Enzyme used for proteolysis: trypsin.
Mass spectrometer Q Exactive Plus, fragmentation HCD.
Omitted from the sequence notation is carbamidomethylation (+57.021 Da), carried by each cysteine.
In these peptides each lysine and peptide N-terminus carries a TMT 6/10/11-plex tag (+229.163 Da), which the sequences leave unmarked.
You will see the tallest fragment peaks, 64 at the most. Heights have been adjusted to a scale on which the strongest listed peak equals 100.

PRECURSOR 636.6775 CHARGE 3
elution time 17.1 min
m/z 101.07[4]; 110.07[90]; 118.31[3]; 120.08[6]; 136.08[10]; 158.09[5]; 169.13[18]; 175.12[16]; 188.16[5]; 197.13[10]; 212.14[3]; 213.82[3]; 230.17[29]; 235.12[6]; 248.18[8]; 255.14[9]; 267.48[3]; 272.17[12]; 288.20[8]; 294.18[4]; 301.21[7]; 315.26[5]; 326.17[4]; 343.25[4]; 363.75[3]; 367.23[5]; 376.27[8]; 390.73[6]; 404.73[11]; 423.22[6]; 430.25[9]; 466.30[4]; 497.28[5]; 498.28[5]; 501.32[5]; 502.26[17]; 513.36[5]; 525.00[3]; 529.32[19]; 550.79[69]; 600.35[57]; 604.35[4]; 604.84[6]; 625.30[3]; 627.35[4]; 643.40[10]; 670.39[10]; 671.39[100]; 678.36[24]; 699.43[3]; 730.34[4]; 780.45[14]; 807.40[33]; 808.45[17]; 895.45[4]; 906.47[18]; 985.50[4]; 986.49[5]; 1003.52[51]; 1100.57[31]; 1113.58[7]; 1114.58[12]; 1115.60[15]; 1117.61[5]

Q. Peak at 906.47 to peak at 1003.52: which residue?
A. The difference is 97.05, which corresponds to proline (P), residue mass 97.05.

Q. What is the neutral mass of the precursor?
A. It is 1907.011 Da, since (m/z − 1.00728) × 3 gives that value.

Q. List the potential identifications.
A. AEVAAHPPVEGSYVPR (prob. 99%)

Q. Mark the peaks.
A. 110.07 (imm. H), 136.08 (imm. Y), 158.09 (y1-NH3), 169.13 (int PV-CO), 175.12 (y1), 197.13 (int PV), 230.17 (intact tag), 235.12 (int HP), 255.14 (y2-NH3), 272.17 (y2), 294.18 (int PPV), 301.21 (b1), 326.17 (int PVE), 404.73 (b6++), 423.22 (int PPVE), 430.25 (b2), 501.32 (a3), 502.26 (y9++), 529.32 (b3), 550.79 (y10++), 600.35 (b4), 643.40 (a5), 671.39 (b5), 678.36 (y6), 780.45 (a6), 807.40 (y7), 808.45 (b6), 906.47 (y8), 985.50 (y9-H2O), 986.49 (y9-NH3), 1003.52 (y9), 1100.57 (y10)

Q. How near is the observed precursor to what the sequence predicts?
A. Against the calculated m/z of 636.6774, the error is +0.1 ppm.

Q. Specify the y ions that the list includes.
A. y1, y2, y6, y7, y8, y9 and y10.

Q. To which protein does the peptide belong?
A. Staphylococcal nuclease domain-containing protein 1 (Q90XD9), residues 520 to 535.

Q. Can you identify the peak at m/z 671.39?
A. m/z: 671.39 | Ion: b5 | Description: the first 5 residues (AEVAA), charge 1+